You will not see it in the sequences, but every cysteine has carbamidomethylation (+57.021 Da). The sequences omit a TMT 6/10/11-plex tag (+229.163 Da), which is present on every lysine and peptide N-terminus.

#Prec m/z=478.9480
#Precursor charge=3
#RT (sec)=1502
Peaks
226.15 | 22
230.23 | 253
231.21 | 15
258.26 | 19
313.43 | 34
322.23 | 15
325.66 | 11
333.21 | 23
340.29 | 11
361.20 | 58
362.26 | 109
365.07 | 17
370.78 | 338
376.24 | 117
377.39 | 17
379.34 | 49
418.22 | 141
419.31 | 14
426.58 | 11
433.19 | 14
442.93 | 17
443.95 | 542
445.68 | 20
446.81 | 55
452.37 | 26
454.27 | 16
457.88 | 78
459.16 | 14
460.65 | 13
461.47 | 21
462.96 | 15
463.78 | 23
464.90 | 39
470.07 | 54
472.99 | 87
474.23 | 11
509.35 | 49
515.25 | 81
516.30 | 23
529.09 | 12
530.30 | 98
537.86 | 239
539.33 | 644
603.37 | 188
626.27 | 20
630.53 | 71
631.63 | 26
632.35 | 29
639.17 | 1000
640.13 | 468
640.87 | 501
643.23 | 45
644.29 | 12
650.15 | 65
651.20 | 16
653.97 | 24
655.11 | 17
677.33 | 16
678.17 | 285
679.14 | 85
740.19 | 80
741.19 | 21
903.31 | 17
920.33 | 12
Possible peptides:
1) MGPYPQRK	99%
Modifications: only the fixed ones | Elemental formula: C59[13C]8H109N15[15N]2O15S | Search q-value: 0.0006 | Protein: Hypoxia up-regulated protein 1 (Hyou1, Q9JKR6) | Observed mass: 1433.822 Da | Residues the ladder does not order: P5-R7
Peaks accounted for:
333.21	a1
361.20	b1
376.24	y1
377.39	y1 iso1
418.22	b2
419.31	b2 iso1
472.99	precursor-H2O³⁺
509.35	y6²⁺
515.25	b3
516.30	b3 iso1
530.30	b7²⁺
537.86	y7²⁺
678.17	b4
679.14	b4 iso1

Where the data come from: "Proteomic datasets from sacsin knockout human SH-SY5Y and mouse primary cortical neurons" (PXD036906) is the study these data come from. The origin of the sample is Mus musculus. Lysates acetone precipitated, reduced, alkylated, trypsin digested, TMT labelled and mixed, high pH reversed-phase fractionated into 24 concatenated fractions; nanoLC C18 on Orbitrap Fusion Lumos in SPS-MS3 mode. Enzymatic digestion was performed using trypsin. Fragmentation | CID. The fragment scans are low resolution (about ±0.5 m/z).